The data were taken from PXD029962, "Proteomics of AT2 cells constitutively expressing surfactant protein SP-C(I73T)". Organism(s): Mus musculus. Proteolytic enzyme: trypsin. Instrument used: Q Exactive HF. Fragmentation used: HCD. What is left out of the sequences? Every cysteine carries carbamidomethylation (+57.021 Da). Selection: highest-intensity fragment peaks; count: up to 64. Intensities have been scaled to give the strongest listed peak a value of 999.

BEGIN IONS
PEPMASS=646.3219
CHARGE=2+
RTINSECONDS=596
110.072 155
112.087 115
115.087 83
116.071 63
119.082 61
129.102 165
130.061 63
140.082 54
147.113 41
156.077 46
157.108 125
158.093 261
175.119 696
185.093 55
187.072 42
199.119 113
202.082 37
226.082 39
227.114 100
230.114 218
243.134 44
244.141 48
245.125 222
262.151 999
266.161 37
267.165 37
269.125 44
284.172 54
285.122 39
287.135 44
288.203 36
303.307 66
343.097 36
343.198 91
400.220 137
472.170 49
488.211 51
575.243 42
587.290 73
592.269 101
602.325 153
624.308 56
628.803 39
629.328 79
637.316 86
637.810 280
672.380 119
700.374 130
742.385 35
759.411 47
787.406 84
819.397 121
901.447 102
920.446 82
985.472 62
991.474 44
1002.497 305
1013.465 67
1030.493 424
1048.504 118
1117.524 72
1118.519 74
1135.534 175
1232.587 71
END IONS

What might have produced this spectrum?
RSGATGGLSGGESR
How sure: 0.99

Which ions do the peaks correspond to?
112.087 Imm-R-NH3; 157.108 y1-H2O+; 158.093 y1-NH3+; 175.119 y1+; 187.072 internal-GE; 202.082 internal-SGG; 227.114 b2-NH3+; 230.114 internal-GAT; 244.141 b2+; 245.125 y2-NH3+; 262.151 y2+; 287.135 internal-GATG; 488.211 y5-NH3+; 575.243 y6-NH3+; 587.290 b7+; 592.269 y6+; 637.316 precursor-H2O++; 637.810 precursor-NH3++; 672.380 a8+; 700.374 b8+; 759.411 a9+; 787.406 b9+; 819.397 y9+; 901.447 b11+; 920.446 y10+; 991.474 y11+; 1002.497 a12+; 1013.465 b12-NH3+; 1030.493 b12+; 1048.504 y12+; 1117.524 b13+; 1118.519 b13+ M+1; 1135.534 y13+

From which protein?
Centromere protein V (Cenpv, Q9CXS4), residues 17 to 30.